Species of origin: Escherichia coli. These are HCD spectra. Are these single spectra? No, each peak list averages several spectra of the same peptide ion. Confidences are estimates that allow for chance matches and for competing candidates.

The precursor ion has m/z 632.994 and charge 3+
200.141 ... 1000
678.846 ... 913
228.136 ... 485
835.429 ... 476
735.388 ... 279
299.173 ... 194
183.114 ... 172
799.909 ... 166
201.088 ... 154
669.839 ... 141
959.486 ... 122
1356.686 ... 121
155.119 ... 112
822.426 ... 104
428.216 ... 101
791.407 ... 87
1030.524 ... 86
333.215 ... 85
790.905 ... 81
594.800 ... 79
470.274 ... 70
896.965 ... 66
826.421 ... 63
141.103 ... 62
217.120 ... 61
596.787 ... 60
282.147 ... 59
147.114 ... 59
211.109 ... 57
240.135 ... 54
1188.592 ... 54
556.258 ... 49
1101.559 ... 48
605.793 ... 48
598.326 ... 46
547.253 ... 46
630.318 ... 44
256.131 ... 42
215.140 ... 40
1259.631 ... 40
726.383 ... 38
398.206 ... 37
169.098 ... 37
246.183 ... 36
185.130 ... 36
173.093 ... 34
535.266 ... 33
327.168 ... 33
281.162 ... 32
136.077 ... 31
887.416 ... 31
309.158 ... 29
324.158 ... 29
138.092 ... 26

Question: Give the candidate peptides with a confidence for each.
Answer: NLAELPASAAHSHQHSVK [99%]

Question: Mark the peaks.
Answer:
int PA-CO 141.103
y1 147.114
int PA 169.098
int AE-CO 173.093
int LA 185.130
a2 200.141
int AE 201.088
b2-NH3 211.109
b2 228.136
y2 246.183
int PAS 256.131
b3-H2O 281.162
b3-NH3 282.147
b3 299.173
int PASA 327.168
y3 333.215
int PASAA 398.206
b4 428.216
y4 470.274
int PASAAH 535.266
y11++ 594.800
y12++ 630.318
y13-H2O++ 669.839
y13++ 678.846
y14-H2O++ 726.383
y6 735.388
y15-H2O++ 790.905
y15-H2O++ isotope 791.407
y15++ 799.909
y7 822.426
y16++ 835.429
y8 959.486
y9 1030.524
y10 1101.559
y11 1188.592
y12 1259.631
y13 1356.686